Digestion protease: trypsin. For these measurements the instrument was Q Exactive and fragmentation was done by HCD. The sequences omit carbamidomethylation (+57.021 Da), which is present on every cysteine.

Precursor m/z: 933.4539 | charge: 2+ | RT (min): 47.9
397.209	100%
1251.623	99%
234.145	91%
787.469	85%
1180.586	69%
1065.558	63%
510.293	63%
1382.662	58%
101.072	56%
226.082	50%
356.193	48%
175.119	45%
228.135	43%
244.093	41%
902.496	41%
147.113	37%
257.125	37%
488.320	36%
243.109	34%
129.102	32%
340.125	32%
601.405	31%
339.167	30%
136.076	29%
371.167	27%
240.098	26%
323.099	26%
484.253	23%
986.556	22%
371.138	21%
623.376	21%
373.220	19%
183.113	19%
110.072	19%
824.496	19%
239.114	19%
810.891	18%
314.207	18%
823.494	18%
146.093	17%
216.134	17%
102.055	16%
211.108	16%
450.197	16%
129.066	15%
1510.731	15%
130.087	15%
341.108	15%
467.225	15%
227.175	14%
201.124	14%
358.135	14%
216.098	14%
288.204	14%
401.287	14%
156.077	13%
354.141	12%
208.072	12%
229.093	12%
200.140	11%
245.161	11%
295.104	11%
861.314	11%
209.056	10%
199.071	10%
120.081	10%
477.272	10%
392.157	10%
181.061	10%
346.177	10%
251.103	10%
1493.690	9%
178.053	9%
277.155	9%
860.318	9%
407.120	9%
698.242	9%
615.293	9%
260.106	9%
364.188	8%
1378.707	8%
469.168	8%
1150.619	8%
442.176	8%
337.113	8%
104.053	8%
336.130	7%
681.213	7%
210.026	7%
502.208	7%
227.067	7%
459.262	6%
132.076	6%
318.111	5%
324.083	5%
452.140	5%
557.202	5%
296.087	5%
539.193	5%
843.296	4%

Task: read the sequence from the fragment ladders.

The precursor appears at m/z 933.4539 with charge 2+; its neutral mass is 1864.893 Da.

y ions, from the C-terminus, starting at water plus a proton (19.018):
y1 175.119: +156.101 = R
y2 288.204: +113.085 = L/I
y3 401.287: +113.083 = L/I
y4 488.320: +87.033 = S
y5 601.405: +113.085 = L/I
y? 787.469: +186.064 = possibly W, or A + D, or E + G
y? 902.496: +115.027 = D
y? 1065.558: +163.062 = Y
y? 1180.586: +115.028 = D
y? 1251.623: +71.037 = A
y? 1382.662: +131.039 = M
y? 1510.731: +128.069 = Q
Remaining mass between the last y ion and MH+: 355.17 = an unread stretch

Stepping through the b ions from the N-terminus, beginning from a proton (1.007):
b2 228.135: +227.128 = possibly A + R, or L/I + N, or Q + V
b3 356.193: +128.058 = Q
b4 484.253: +128.060 = Q
b5 615.293: +131.040 = M

From these steps alone: <gap 227.128>QQMADYD<gap 186.064>LSLLR. Each L may be isoleucine.

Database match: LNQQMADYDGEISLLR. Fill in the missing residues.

227.128 = LN (calculated 227.127)
186.064 = GE (calculated 186.064)
Peptide mass: 1864.899 Da (calculated).

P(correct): 99%
Ion assignments:
- 101.072: immonium Q
- 102.055: immonium E
- 104.053: immonium M
- 136.076: immonium Y
- 175.119: y1
- 200.140: a2
- 211.108: b2-NH3
- 228.135: b2
- 288.204: y2
- 314.207: ISL internal
- 318.111: MAD internal
- 339.167: b3-NH3
- 356.193: b3
- 371.167: NQQ internal
- 401.287: y3
- 467.225: b4-NH3
- 484.253: b4
- 488.320: y4
- 502.208: NQQM internal
- 601.405: y5
- 615.293: b5
- 787.469: y7
- 810.891: y14-H2O++
- 902.496: y8
- 1065.558: y9
- 1180.586: y10
- 1251.623: y11
- 1382.662: y12
- 1493.690: y13-NH3
- 1510.731: y13